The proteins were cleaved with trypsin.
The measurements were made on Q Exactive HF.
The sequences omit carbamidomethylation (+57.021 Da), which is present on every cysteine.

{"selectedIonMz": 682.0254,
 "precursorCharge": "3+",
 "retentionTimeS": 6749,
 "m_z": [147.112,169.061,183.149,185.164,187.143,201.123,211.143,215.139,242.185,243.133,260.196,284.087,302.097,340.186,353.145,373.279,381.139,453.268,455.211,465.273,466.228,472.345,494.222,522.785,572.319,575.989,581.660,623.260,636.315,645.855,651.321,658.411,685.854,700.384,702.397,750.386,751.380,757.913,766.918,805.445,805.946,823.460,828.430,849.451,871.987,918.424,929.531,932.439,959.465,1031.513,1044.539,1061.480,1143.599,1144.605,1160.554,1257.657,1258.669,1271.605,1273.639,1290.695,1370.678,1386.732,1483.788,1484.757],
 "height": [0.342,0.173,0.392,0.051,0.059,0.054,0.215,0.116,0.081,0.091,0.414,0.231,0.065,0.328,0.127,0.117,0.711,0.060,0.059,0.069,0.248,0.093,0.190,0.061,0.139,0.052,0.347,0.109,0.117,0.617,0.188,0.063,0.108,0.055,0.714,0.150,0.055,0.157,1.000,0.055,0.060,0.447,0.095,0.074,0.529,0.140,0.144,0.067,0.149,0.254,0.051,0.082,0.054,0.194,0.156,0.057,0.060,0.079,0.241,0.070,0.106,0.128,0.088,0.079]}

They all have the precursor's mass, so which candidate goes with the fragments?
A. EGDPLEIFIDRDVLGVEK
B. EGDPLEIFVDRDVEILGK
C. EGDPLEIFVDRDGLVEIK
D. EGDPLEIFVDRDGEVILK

EGDPLEIFVDRDGEVILK, choice D.

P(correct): 0.99
Peak annotations: y1 = 147.112; y2 = 260.196; y3 = 373.279; y3^2 = 187.143; y4 = 472.345; y6 = 658.411; y8 = 929.531; y8^2 = 465.273; y9^2 = 522.785; y10^2 = 572.319; y11 = 1290.695; y11^2 = 645.855; y12^2 = 702.397; y13^2 = 766.918; y14^2 = 823.460; y15^2 = 871.987; y15^3 = 581.660; b3 = 302.097; b11 = 1271.605; b11^2 = 636.315; y2-18 = 242.185; y13-18^2 = 757.913; b2-18 = 169.061; b3-18 = 284.087; b4-18 = 381.139; b5-18 = 494.222; b6-18 = 623.260; int. PL-28 = 183.149; int. PL = 211.143; int. LE-28 = 215.139; int. LE = 243.133; int. PLE = 340.186; int. PLEI = 453.268; int. DPLE = 455.211